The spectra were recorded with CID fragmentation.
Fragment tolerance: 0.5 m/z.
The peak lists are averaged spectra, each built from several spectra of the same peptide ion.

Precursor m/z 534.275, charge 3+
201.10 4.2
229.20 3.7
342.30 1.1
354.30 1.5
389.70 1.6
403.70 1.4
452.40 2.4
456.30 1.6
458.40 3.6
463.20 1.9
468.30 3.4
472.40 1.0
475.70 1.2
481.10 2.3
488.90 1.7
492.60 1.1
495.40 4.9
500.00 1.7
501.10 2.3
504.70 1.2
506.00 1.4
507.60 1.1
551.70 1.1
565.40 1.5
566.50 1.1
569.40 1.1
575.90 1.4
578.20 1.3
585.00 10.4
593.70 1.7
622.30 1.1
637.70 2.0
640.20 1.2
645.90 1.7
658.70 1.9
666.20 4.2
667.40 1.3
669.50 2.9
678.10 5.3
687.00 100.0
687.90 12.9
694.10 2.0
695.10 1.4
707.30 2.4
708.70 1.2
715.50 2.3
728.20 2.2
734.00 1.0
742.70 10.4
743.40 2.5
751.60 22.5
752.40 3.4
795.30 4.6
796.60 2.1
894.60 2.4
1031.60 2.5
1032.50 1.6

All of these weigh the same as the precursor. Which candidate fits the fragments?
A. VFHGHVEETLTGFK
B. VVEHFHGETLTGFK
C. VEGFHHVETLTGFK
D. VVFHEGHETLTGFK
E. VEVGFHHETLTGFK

C, peptide VEGFHHVETLTGFK.

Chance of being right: 99%
Peaks accounted for: 201.10 a2; 229.20 b2; 452.40 y4; 458.40 y12 3+; 468.30 b8 2+; 585.00 y10 2+; 687.00 y12 2+; 707.30 b6; 728.20 b13 2+; 742.70 y13-H2O 2+; 751.60 y13 2+; 795.30 y7; 894.60 y8; 1031.60 y9; 1032.50 y9 isotope